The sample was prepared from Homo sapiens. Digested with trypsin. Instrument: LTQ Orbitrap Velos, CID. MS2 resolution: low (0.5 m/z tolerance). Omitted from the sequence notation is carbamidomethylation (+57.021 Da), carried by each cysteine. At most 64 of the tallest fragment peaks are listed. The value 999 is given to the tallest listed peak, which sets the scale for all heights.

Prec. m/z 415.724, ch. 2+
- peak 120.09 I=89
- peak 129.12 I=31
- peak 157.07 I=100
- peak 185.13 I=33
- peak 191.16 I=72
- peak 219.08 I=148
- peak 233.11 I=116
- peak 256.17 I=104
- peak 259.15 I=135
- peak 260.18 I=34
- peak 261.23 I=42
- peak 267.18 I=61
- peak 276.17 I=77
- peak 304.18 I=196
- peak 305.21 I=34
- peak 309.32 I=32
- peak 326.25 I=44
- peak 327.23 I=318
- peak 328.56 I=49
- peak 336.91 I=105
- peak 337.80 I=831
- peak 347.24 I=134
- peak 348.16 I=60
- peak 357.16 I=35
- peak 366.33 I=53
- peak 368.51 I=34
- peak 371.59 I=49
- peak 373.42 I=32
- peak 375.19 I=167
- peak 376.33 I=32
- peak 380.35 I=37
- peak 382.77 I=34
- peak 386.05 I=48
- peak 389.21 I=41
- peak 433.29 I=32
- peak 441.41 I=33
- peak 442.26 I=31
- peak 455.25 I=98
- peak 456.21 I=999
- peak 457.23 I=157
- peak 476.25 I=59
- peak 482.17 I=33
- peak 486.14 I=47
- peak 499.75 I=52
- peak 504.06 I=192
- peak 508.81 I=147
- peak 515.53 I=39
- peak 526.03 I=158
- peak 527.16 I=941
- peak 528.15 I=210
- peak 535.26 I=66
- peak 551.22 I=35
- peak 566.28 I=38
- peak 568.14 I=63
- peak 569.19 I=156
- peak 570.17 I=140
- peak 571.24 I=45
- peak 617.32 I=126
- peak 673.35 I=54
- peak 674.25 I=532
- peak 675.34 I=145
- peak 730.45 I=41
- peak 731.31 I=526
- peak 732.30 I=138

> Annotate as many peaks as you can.
185.13 = y1, 256.17 = y2, 327.23 = y3, 456.21 = y4, 527.16 = y5, 674.25 = y6, 337.80 = y6(2+), 731.31 = y7, 157.07 = b2, 304.18 = b3, 375.19 = b4, 486.14 = b5-H2O, 129.12 = a2, 276.17 = a3, 476.25 = a5, 120.09 = imm. F, 376.33 = b4 M+1, 457.23 = y4 M+1, 528.15 = y5 M+1, 675.34 = y6 M+1, 732.30 = y7 M+1

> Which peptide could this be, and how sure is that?
VGFAEAAR(+10) (prob. 0.99)

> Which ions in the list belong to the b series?
b2, b3 and b4.

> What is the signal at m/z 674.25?
For m/z 674.25, the assignment is y6: the last 6 residues (FAEAAR), charge 1+.

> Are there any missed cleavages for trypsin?
Missed sites: 0.

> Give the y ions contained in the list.
y1, y2, y3, y4, y5, y6 and y7.